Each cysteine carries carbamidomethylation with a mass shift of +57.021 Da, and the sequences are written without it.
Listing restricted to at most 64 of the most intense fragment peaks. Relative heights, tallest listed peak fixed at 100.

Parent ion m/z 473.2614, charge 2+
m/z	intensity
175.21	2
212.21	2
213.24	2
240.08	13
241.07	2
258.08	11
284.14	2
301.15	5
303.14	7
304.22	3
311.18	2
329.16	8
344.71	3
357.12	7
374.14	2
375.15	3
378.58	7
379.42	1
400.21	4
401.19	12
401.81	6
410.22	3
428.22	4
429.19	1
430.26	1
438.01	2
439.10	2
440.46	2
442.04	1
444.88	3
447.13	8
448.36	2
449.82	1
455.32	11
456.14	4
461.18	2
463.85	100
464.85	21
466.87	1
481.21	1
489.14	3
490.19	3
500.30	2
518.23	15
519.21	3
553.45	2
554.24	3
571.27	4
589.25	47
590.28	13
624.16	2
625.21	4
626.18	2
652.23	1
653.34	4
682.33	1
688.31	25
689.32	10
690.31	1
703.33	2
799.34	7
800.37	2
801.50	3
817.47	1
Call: GSLVAAYHK
Assignment confidence: near certain
Next best: none found
PTMs: none; Elemental formula: C43H68N12O12; Theoretical neutral mass: 944.5080 Da; Precursor mass error: +0.3 ppm; Matched intensity: 70%; Bond coverage: 8 of 8; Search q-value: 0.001; From protein: Proline iminopeptidase (KP509_26G033100, A0A8T2RM36); Measured neutral mass: 944.508 Da; Residues the ladder does not order: none
Explained peaks:
m/z 284.14: y2
m/z 447.13: y3
m/z 518.23: y4
m/z 589.25: y5
m/z 688.31: y6
m/z 344.71: y6++
m/z 801.50: y7
m/z 401.19: y7++
m/z 444.88: y8++
m/z 258.08: b3
m/z 357.12: b4
m/z 428.22: b5
m/z 799.34: b8
m/z 571.27: y5-H2O
m/z 240.08: b3-H2O
m/z 410.22: b5-H2O
m/z 329.16: a4
m/z 463.85: precursor-H2O++
m/z 519.21: y4 isotope
m/z 590.28: y5 isotope
m/z 689.32: y6 isotope
m/z 800.37: b8 isotope

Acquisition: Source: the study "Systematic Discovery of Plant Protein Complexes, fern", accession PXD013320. The sample analysed here came from Ceratopteris richardii. Recorded for this sample: run type: fraction series; material: frond extract; extract: native extract, size exclusion chromatography. Digestion protease: trypsin. Measured on Orbitrap Fusion. Fragments were measured at unit resolution, so match them within 0.5 m/z.